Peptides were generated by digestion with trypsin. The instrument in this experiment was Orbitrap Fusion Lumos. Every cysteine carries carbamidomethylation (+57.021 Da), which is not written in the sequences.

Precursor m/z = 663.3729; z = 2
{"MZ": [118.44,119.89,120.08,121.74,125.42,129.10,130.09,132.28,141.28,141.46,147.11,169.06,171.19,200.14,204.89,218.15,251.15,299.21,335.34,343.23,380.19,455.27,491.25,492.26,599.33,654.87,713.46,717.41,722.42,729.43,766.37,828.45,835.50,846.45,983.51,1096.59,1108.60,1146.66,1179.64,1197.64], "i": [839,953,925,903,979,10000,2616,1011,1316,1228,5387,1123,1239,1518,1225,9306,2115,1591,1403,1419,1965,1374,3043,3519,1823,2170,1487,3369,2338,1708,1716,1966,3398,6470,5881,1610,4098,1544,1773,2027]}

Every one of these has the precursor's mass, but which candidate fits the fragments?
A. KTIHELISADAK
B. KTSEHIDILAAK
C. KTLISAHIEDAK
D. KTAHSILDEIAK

A fits best.

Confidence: secure, 99%
Ion assignments: 147.11: y1; 218.15: y2; 491.25: y5; 717.41: y7; 846.45: y8; 983.51: y9; 492.26: y9++; 1096.59: y10; 1197.64: y11; 599.33: y11++; 343.23: b3; 722.42: b6; 835.50: b7; 1108.60: b10; 1179.64: b11; 129.10: y1-H2O; 130.09: y1-NH3; 200.14: y2-H2O; 828.45: y8-H2O; 654.87: p-NH3++; 251.15: internal IH; 380.19: internal IHE